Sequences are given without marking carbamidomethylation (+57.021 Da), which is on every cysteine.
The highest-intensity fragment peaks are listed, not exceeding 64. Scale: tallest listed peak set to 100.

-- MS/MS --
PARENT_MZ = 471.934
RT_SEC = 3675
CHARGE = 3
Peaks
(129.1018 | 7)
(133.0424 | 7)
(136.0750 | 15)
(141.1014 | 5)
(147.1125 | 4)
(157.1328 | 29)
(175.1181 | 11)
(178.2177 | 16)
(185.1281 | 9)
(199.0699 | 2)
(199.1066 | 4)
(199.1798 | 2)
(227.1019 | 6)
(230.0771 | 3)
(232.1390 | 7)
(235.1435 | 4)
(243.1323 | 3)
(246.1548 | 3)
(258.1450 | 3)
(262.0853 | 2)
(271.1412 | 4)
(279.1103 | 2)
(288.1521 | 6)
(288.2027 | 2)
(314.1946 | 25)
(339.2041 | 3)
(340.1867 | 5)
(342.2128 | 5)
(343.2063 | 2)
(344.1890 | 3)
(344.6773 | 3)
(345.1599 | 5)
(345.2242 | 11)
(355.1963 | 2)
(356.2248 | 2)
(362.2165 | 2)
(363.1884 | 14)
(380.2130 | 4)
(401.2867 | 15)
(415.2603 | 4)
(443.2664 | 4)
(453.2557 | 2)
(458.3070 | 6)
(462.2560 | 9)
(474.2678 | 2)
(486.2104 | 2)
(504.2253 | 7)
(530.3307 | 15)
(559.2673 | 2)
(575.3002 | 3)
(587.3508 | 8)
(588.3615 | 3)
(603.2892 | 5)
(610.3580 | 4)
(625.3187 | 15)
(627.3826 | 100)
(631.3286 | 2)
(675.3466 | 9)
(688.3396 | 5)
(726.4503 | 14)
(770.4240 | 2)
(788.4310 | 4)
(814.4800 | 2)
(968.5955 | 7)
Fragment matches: {"175.1181": "y1 +R", "288.2027": "y2 +I", "401.2867": "y3 +L", "530.3307": "y4 +E", "627.3826": "y5 +P", "314.1946": "y5^2", "726.4503": "y6 +V", "968.5955": "y7 +K[GG]", "185.1281": "b2 +AL", "345.1599": "b3 +C", "688.3396": "b5 +TK[GG]", "344.6773": "b5^2", "610.3580": "y5-NH3", "157.1328": "a2", "199.1066": "internal-PE-CO", "227.1019": "internal-PE", "243.1323": "internal-EL", "262.0853": "internal-CT", "340.1867": "internal-PEL", "342.2128": "internal-K[GG]V", "486.2104": "internal-CTK[GG]-H2O", "504.2253": "internal-CTK[GG]", "603.2892": "internal-CTK[GG]V", "133.0424": "Imm-C(cam)"}
Top hit: ALCTK[GG]VPELIR
Confidence: 99%
Modifications: a diglycine remnant of ubiquitin on K5; Elemental formula: C61H108N18O18S; Matched intensity: 58%; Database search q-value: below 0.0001; Species: Homo sapiens; Neutral mass: 1412.780 Da

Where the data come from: Species sampled: Homo sapiens. Recorded for this sample: strain: HEK293T; material: cells; genotype: mysterin wild type overexpression; extract: K-ε-GG ubiquitin remnant peptide enrichment. The protease used was trypsin. Fragmentation by HCD; spectra measured on Orbitrap Fusion Lumos.